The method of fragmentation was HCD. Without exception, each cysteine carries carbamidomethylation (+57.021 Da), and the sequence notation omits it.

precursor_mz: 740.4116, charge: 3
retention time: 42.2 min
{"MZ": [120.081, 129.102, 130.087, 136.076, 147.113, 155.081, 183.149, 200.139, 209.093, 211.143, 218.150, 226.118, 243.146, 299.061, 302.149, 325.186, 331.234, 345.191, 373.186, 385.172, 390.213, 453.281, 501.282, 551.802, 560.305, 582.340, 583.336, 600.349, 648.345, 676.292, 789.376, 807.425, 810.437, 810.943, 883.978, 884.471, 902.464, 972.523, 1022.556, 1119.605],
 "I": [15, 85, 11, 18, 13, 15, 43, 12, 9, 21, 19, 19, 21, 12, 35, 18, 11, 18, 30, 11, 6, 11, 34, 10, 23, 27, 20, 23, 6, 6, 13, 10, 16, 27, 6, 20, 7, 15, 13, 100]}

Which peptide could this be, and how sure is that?
1) PLNKFPGFAKPGTEQYLLAK - very strong, 99%

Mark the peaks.
imm F (120.081); y1-H2O (129.102); y1-NH3 (130.087); imm Y (136.076); y1 (147.113); PG internal (155.081); a2 (183.149); y2-H2O (200.139); b2 (211.143); y2 (218.150); NK internal (243.146); FPG internal (302.149); b3 (325.186); y3 (331.234); PGFA internal (373.186); PGTE internal (385.172); NKF internal (390.213); b4 (453.281); PGFAK internal (501.282); y10²⁺ (560.305); b5-H2O (582.340); b5 (600.349); PGTEQY internal (676.292); y15²⁺ (810.437); y15²⁺ iso1 (810.943); y16²⁺ (883.978); b8-NH3 (884.471); b9 (972.523); y9 (1022.556); y10 (1119.605)

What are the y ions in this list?
y1, y2, y3, y9, y10, y15 and y16.

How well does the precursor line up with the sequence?
Theory gives m/z 740.4123; the error is then -0.9 ppm.

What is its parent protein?
Sorting nexin-9 (SNX9, Q9Y5X1), residues 204 to 223.